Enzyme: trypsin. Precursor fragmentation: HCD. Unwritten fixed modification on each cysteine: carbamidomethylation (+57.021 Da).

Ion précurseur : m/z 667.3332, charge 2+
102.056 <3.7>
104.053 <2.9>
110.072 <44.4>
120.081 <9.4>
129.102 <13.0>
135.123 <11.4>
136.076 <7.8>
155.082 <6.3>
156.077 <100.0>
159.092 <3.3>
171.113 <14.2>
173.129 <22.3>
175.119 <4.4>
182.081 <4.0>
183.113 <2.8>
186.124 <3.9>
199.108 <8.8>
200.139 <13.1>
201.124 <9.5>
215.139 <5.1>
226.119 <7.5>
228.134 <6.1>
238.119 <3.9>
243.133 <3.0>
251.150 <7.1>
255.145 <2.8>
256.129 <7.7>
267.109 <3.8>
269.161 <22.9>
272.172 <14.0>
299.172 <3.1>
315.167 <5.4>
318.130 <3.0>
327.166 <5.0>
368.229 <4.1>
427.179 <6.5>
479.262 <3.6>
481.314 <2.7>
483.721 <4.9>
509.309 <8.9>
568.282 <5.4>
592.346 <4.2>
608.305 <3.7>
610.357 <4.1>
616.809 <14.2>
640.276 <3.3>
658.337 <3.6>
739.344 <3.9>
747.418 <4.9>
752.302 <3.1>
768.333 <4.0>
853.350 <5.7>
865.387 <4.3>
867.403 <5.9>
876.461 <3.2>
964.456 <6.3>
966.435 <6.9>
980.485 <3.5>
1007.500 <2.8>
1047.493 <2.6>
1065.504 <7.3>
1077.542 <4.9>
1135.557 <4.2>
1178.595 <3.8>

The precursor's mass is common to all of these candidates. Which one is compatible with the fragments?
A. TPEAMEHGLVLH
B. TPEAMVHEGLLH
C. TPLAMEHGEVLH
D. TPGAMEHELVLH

TPGAMEHELVLH, listed as D. Tally of matched b and y ions: 14 for A, 8 for B, 11 for C and 20 for D.

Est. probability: 99%
Assigned peaks:
- y1, 156.077
- imm. H, 110.072
- y2, 269.161
- y11^2+, 616.809
- a2, 171.113
- b2, 199.108
- b3, 256.129
- internal-PGA, 226.119
- b10, 1065.504
- y2-H2O, 251.150
- b9, 966.435
- b8^2+, 427.179
- internal-PG, 155.082
- a3, 228.134
- b8, 853.350
- y10^2+, 568.282
- internal-EL-CO, 215.139
- b4, 327.166
- y6, 747.418
- b9^2+, 483.721
- y5-H2O, 592.346
- y10, 1135.557
- y5, 610.357
- y3, 368.229
- b3-H2O, 238.119
- b11, 1178.595
- internal-EH, 267.109
- imm. E, 102.056
- internal-HELV, 479.262
- y7, 876.461
- a4, 299.172
- internal-EL, 243.133
- imm. M, 104.053
- y8, 1007.500
- y4, 481.314
- b10-H2O, 1047.493